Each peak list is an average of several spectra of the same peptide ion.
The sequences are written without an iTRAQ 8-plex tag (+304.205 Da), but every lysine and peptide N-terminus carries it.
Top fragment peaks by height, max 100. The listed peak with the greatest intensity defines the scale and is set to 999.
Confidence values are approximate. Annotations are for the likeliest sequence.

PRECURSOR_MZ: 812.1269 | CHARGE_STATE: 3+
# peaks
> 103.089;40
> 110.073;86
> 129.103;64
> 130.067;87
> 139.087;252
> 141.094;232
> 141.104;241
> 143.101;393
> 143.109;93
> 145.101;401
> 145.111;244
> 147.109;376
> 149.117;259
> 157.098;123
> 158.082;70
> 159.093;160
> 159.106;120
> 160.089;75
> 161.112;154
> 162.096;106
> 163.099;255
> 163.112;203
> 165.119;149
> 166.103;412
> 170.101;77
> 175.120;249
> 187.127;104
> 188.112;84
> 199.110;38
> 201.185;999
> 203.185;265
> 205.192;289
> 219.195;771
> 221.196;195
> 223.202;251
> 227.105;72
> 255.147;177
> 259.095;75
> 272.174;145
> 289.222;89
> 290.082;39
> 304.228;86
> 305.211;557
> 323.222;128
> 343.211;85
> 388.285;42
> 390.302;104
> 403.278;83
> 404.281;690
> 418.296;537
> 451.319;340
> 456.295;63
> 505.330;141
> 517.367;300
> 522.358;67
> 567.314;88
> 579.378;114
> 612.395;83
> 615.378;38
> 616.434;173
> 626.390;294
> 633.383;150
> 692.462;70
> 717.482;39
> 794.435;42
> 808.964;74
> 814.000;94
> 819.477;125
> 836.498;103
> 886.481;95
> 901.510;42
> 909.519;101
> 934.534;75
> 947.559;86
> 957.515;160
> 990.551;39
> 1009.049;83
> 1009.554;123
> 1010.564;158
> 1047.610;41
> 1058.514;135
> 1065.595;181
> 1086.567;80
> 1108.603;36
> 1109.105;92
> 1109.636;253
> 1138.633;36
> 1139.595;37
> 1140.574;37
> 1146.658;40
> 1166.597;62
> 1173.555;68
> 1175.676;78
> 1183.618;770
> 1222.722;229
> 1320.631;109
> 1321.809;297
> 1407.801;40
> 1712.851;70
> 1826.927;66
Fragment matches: 175.120 [y1 +R] | 272.174 [y2 +P] | 343.211 [y3 +A] | 456.295 [y4 +I] | 886.481 [y8] | 957.515 [y9 +A] | 1086.567 [y10 +E] | 1183.618 [y11 +P] | 901.510 [y13(2+) +WK] | 1009.049 [y15(2+) +SQ] | 418.296 [b1 +I] | 505.330 [b2 +S] | 633.383 [b3 +Q] | 819.477 [b4 +W] | 626.390 [b5(2+) +K] | 255.147 [y2-17] | 1166.597 [y11-17] | 615.378 [b3-18] | 390.302 [a1] | 159.093 [immonium W] | 305.211 [whole tag] | 1009.554 [y15(2+) isotope]
Assignment: ISQWKPEATTNNIAPR (prob. 0.99)
Bond coverage: 12 of 15
Source protein: Octanoyltransferase (lipB, P60720)

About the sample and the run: Source species: Escherichia coli. The spectra were recorded with HCD fragmentation.